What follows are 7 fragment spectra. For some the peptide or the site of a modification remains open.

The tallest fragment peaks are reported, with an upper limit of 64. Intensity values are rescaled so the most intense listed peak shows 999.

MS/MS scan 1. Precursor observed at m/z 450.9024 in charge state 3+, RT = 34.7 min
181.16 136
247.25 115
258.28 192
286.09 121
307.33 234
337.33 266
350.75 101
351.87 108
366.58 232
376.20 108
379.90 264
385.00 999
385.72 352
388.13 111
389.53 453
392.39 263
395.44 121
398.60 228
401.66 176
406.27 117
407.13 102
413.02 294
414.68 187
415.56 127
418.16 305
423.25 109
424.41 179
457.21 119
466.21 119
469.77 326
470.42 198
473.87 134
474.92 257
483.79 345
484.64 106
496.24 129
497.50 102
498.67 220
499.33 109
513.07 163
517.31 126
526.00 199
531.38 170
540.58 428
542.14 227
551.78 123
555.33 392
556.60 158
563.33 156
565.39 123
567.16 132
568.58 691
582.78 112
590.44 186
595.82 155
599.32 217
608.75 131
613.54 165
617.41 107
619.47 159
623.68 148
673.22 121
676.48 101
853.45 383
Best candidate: LHDPEGM[Oxidation]GIIPR
Confidence: 65%
Alternative assignments: none found
Assignments:
181.16 136 n/a
247.25 115 n/a
258.28 192 n/a
286.09 121 n/a
307.33 234 n/a
337.33 266 n/a
350.75 101 n/a
351.87 108 y6^2+
366.58 232 n/a
376.20 108 n/a
379.90 264 n/a
385.00 999 n/a
385.72 352 y3
388.13 111 n/a
389.53 453 n/a
392.39 263 n/a
395.44 121 n/a
398.60 228 n/a
401.66 176 n/a
406.27 117 n/a
407.13 102 n/a
413.02 294 n/a
414.68 187 n/a
415.56 127 n/a
418.16 305 n/a
423.25 109 n/a
424.41 179 n/a
457.21 119 n/a
466.21 119 n/a
469.77 326 n/a
470.42 198 n/a
473.87 134 n/a
474.92 257 n/a
483.79 345 b9^2+
484.64 106 n/a
496.24 129 n/a
497.50 102 n/a
498.67 220 y4
499.33 109 n/a
513.07 163 n/a
517.31 126 n/a
526.00 199 n/a
531.38 170 n/a
540.58 428 b10^2+
542.14 227 n/a
551.78 123 n/a
555.33 392 y5
556.60 158 n/a
563.33 156 n/a
565.39 123 n/a
567.16 132 n/a
568.58 691 n/a
582.78 112 n/a
590.44 186 n/a
595.82 155 n/a
599.32 217 n/a
608.75 131 n/a
613.54 165 n/a
617.41 107 n/a
619.47 159 y11^2+
623.68 148 n/a
673.22 121 n/a
676.48 101 n/a
853.45 383 b8

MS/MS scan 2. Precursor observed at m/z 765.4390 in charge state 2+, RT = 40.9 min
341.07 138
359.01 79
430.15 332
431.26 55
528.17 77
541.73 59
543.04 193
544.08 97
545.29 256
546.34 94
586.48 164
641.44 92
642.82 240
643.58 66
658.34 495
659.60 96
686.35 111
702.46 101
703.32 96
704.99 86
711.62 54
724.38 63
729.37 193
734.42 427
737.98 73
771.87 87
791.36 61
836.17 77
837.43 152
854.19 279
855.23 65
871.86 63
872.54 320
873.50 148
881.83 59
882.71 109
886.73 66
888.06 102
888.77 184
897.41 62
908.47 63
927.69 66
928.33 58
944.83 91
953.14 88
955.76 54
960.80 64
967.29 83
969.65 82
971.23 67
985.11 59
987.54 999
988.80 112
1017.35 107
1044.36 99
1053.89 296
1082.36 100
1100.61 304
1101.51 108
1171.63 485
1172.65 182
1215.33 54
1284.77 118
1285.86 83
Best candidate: no reliable match

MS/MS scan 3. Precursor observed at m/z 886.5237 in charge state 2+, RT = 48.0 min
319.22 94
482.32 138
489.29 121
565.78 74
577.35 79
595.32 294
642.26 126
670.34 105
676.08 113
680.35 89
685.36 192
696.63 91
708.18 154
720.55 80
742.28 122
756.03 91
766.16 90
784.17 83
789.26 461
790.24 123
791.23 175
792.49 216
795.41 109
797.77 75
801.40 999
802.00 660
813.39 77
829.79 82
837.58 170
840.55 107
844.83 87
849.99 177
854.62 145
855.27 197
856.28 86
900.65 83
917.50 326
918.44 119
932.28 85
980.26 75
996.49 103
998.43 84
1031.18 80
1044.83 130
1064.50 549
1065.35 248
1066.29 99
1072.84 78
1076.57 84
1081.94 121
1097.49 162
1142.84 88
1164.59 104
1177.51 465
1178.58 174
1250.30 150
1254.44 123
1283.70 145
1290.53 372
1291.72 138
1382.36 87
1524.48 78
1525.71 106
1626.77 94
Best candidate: unknown

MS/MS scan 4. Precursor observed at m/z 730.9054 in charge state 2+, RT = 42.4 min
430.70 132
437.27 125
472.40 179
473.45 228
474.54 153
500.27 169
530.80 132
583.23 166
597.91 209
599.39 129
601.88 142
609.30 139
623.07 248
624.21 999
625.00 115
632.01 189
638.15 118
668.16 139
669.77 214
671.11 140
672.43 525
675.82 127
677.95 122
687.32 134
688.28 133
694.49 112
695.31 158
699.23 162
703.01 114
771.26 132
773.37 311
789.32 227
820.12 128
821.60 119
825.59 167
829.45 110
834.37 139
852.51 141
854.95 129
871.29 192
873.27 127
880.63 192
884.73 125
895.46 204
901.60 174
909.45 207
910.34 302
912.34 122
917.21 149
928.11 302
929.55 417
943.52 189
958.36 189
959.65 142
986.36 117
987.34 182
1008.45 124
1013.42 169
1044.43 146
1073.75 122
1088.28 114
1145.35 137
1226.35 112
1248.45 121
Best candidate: DTVTTGLTGALNVAK
Confidence: 40%
Alternative assignments: DTVTTGLTGAINVAK [40%]
The sequence fits with Ile and with Leu.
Assignments for the first candidate:
430.70 132 n/a
437.27 125 n/a
472.40 179 y10^2+
473.45 228 n/a
474.54 153 n/a
500.27 169 b5-H2O
530.80 132 n/a
583.23 166 n/a
597.91 209 n/a
599.39 129 n/a
601.88 142 n/a
609.30 139 n/a
623.07 248 n/a
624.21 999 n/a
625.00 115 n/a
632.01 189 n/a
638.15 118 n/a
668.16 139 n/a
669.77 214 n/a
671.11 140 n/a
672.43 525 y7
675.82 127 n/a
677.95 122 n/a
687.32 134 n/a
688.28 133 n/a
694.49 112 n/a
695.31 158 n/a
699.23 162 n/a
703.01 114 n/a
771.26 132 b8-H2O
773.37 311 y8
789.32 227 b8
820.12 128 n/a
821.60 119 n/a
825.59 167 n/a
829.45 110 n/a
834.37 139 n/a
852.51 141 n/a
854.95 129 n/a
871.29 192 n/a
873.27 127 n/a
880.63 192 n/a
884.73 125 n/a
895.46 204 n/a
901.60 174 n/a
909.45 207 n/a
910.34 302 n/a
912.34 122 n/a
917.21 149 b10
928.11 302 n/a
929.55 417 n/a
943.52 189 y10
958.36 189 n/a
959.65 142 n/a
986.36 117 n/a
987.34 182 n/a
1008.45 124 n/a
1013.42 169 n/a
1044.43 146 y11
1073.75 122 n/a
1088.28 114 n/a
1145.35 137 n/a
1226.35 112 n/a
1248.45 121 n/a

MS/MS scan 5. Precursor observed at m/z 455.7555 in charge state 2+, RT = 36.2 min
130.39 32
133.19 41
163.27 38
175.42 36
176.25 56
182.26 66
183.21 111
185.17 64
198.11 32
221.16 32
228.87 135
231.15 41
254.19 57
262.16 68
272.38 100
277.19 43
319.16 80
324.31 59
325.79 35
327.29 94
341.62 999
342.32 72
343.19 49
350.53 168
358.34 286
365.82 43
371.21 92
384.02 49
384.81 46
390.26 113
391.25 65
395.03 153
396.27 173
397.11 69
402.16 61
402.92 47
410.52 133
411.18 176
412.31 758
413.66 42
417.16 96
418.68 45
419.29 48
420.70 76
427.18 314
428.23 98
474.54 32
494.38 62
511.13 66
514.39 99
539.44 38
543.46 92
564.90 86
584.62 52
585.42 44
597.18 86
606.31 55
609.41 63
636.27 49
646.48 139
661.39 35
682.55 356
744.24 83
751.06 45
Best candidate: DLPAPIER
Confidence: 45%
Alternative assignments: none found
Assignments:
130.39 32 n/a
133.19 41 n/a
163.27 38 n/a
175.42 36 n/a
176.25 56 n/a
182.26 66 n/a
183.21 111 n/a
185.17 64 n/a
198.11 32 n/a
221.16 32 n/a
228.87 135 n/a
231.15 41 n/a
254.19 57 n/a
262.16 68 n/a
272.38 100 n/a
277.19 43 n/a
319.16 80 n/a
324.31 59 n/a
325.79 35 n/a
327.29 94 n/a
341.62 999 y6^2+
342.32 72 n/a
343.19 49 n/a
350.53 168 n/a
358.34 286 n/a
365.82 43 n/a
371.21 92 n/a
384.02 49 n/a
384.81 46 n/a
390.26 113 n/a
391.25 65 n/a
395.03 153 n/a
396.27 173 n/a
397.11 69 n/a
402.16 61 n/a
402.92 47 n/a
410.52 133 n/a
411.18 176 n/a
412.31 758 n/a
413.66 42 n/a
417.16 96 y3
418.68 45 n/a
419.29 48 n/a
420.70 76 n/a
427.18 314 n/a
428.23 98 n/a
474.54 32 n/a
494.38 62 b5
511.13 66 n/a
514.39 99 y4
539.44 38 n/a
543.46 92 n/a
564.90 86 n/a
584.62 52 n/a
585.42 44 n/a
597.18 86 n/a
606.31 55 n/a
609.41 63 n/a
636.27 49 n/a
646.48 139 n/a
661.39 35 n/a
682.55 356 y6
744.24 83 n/a
751.06 45 n/a

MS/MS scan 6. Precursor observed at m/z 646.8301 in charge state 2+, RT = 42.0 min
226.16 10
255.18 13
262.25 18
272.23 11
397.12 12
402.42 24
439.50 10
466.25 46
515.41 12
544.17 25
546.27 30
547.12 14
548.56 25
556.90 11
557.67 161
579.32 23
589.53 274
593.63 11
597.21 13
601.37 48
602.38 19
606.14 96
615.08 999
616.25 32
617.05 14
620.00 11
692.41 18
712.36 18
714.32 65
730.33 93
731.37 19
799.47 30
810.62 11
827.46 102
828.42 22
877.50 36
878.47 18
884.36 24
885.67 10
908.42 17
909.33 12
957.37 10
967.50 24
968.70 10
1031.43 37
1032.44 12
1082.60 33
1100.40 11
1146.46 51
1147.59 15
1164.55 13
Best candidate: DRISELLGM[Oxidation]DK
Confidence: 99%
Alternative assignments: none found
Molecular formula: C53H93N15O20S; Monoisotopic mass: 1291.6442 Da; Intensity explained: 30%; Bond coverage: 7 of 10; Order not fixed by the main ion series: R2-E5
Assignments:
226.16 10 n/a
255.18 13 n/a
262.25 18 n/a
272.23 11 n/a
397.12 12 n/a
402.42 24 y7-H2O^2+
439.50 10 n/a
466.25 46 y4
515.41 12 n/a
544.17 25 n/a
546.27 30 n/a
547.12 14 n/a
548.56 25 n/a
556.90 11 n/a
557.67 161 n/a
579.32 23 y5
589.53 274 y10^2+
593.63 11 n/a
597.21 13 n/a
601.37 48 b5
602.38 19 b5 isotope
606.14 96 n/a
615.08 999 n/a
616.25 32 n/a
617.05 14 n/a
620.00 11 n/a
692.41 18 n/a
712.36 18 n/a
714.32 65 b6
730.33 93 n/a
731.37 19 n/a
799.47 30 a7
810.62 11 n/a
827.46 102 b7
828.42 22 b7 isotope
877.50 36 n/a
878.47 18 n/a
884.36 24 b8
885.67 10 n/a
908.42 17 n/a
909.33 12 n/a
957.37 10 n/a
967.50 24 n/a
968.70 10 n/a
1031.43 37 b9
1032.44 12 b9 isotope
1082.60 33 n/a
1100.40 11 n/a
1146.46 51 b10
1147.59 15 b10 isotope
1164.55 13 n/a

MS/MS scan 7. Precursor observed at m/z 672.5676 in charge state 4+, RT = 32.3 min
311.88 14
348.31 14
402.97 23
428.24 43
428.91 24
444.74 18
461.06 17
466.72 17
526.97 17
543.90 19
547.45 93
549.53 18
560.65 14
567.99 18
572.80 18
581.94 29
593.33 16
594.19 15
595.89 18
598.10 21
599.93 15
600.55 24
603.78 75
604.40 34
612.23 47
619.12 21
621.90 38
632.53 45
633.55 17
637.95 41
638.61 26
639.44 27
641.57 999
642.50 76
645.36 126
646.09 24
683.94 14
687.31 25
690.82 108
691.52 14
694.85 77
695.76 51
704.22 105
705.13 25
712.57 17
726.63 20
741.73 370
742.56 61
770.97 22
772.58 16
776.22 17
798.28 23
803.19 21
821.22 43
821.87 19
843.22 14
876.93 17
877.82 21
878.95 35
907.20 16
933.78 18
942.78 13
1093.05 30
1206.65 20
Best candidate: LLHGHMDEC[Carbamidomethyl]LTVPSGEHGEEQRR
Confidence: 90%
Alternative assignments: none found
Molecular formula: C110H175N37O38S2; Monoisotopic mass: 2686.2340 Da; Intensity explained: 57%; Bond coverage: 5 of 22; Order not fixed by the main ion series: L1-E8, P13-R23
Assignments:
311.88 14 n/a
348.31 14 n/a
402.97 23 n/a
428.24 43 n/a
428.91 24 n/a
444.74 18 n/a
461.06 17 n/a
466.72 17 n/a
526.97 17 n/a
543.90 19 n/a
547.45 93 b9^2+
549.53 18 n/a
560.65 14 n/a
567.99 18 n/a
572.80 18 n/a
581.94 29 n/a
593.33 16 n/a
594.19 15 n/a
595.89 18 n/a
598.10 21 n/a
599.93 15 n/a
600.55 24 n/a
603.78 75 b10^2+
604.40 34 n/a
612.23 47 n/a
619.12 21 n/a
621.90 38 n/a
632.53 45 n/a
633.55 17 n/a
637.95 41 n/a
638.61 26 n/a
639.44 27 n/a
641.57 999 y11^2+
642.50 76 n/a
645.36 126 b11-H2O^2+
646.09 24 n/a
683.94 14 n/a
687.31 25 n/a
690.82 108 y12^2+
691.52 14 n/a
694.85 77 n/a
695.76 51 n/a
704.22 105 b12^2+
705.13 25 n/a
712.57 17 n/a
726.63 20 n/a
741.73 370 y13^2+
742.56 61 n/a
770.97 22 n/a
772.58 16 n/a
776.22 17 n/a
798.28 23 n/a
803.19 21 n/a
821.22 43 n/a
821.87 19 n/a
843.22 14 n/a
876.93 17 n/a
877.82 21 y15^2+
878.95 35 n/a
907.20 16 n/a
933.78 18 n/a
942.78 13 n/a
1093.05 30 n/a
1206.65 20 n/a

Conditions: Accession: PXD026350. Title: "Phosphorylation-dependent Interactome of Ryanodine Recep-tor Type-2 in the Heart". The sample under study is from Mus musculus. Experimental condition: material: heart ventricle lysate. Digestion was done with trypsin. MS/MS on LTQ Orbitrap Discovery, fragmentation by CID. Fragment tolerance: 0.5 m/z.